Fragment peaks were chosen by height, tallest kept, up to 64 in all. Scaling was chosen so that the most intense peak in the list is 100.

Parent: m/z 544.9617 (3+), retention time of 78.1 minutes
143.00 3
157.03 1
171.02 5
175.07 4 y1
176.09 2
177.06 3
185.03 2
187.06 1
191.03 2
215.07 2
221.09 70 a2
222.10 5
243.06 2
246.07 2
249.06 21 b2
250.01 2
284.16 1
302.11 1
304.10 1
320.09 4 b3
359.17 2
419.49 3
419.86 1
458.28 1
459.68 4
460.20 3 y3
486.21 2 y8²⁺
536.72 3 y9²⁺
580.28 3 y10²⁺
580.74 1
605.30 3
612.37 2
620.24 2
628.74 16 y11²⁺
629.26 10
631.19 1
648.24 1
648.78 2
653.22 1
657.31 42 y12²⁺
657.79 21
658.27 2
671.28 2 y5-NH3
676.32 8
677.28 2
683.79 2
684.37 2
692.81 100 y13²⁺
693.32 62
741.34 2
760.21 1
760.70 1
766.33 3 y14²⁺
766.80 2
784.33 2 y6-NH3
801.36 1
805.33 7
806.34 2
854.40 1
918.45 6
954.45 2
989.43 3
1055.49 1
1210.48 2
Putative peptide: TFAGPSTGIIVERER, 99%
Molecular formula: C71H117N21O23 | Matched intensity: 58% | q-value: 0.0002 | Measured neutral mass: 1631.863 Da

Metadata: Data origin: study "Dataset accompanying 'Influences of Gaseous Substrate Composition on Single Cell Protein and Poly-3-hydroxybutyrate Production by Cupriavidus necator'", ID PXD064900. Sample from Cupriavidus necator H16. Conditions of this sample: strain: H16 (ATCC 17699); material: cell pellet; medium: defined minimal medium DSM 55 modified. Proteins were cut into peptides with trypsin. Acquisition instrument: Orbitrap Fusion Lumos. Fragment m/z values are accurate only to about 0.5.